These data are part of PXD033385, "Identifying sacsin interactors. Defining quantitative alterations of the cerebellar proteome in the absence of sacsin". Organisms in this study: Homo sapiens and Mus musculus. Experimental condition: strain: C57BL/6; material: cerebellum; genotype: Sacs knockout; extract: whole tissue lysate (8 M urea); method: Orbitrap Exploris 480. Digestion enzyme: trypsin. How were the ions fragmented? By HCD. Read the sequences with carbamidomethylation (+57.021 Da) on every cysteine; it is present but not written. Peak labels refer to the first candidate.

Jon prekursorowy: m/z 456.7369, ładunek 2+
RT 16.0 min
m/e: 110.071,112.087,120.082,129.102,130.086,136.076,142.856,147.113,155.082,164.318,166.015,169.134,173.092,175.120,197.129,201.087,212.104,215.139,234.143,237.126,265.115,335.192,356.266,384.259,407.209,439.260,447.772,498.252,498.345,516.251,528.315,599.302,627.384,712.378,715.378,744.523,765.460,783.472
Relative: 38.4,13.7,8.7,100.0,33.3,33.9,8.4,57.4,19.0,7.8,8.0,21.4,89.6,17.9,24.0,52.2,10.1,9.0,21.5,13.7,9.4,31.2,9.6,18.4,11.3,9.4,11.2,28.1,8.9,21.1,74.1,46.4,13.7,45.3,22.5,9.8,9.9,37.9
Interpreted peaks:
- y1, 147.113
- y2, 234.143
- y3, 335.192
- y4, 498.252
- y5, 599.302
- y6, 712.378
- b2, 201.087
- y1-H2O, 129.102
- y1-NH3, 130.086
- a2, 173.092
- internal IT-H2O, 197.129
- internal IT, 215.139
- internal TY, 265.115
- Y immonium, 136.076
Putative peptide: AEITYTSK
Match probability: 0.99
Mods: none
Molecular formula: C40H65N9O15
Calculated mass: 911.4600 Da
Mass error: -0.8 ppm
Order taken from the database: A1-E2